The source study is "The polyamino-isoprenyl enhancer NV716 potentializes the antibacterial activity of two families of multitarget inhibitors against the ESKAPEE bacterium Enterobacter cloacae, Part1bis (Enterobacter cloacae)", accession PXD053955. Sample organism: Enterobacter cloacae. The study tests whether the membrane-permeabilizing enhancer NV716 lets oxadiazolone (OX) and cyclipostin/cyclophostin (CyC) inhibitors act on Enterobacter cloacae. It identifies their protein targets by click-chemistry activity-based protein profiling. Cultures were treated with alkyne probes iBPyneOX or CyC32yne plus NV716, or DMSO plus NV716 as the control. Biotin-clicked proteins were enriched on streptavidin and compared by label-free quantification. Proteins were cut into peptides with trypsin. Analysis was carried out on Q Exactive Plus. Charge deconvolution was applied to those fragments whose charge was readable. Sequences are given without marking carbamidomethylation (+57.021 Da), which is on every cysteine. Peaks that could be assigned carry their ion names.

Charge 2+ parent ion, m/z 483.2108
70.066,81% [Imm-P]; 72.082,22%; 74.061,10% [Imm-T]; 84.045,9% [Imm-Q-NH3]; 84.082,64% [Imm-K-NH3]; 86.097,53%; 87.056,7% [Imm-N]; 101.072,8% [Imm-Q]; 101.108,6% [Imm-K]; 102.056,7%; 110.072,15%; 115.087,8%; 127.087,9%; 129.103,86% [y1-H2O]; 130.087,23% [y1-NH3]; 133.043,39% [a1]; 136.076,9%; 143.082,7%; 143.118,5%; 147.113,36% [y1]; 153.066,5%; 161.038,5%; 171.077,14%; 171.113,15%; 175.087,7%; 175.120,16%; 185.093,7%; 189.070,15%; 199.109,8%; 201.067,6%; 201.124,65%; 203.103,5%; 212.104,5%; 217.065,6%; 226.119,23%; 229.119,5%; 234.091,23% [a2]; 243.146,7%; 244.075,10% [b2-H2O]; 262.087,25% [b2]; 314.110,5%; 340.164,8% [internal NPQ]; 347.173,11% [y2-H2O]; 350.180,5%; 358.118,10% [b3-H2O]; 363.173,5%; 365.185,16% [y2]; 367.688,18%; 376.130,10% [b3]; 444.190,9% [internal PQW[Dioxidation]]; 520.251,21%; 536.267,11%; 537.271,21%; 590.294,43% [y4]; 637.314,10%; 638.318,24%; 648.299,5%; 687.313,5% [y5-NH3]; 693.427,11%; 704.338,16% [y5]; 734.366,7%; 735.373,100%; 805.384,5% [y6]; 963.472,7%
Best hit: CTNPQW[Dioxidation]K
Conf.: fairly high
Modified residues: dioxidation on W6 | Molecular formula: C40H60N12O14S | Calculated monoisotopic mass: 964.4073 Da | Share of listed intensity explained: 48% | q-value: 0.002 | Taxon: Enterobacter cloacae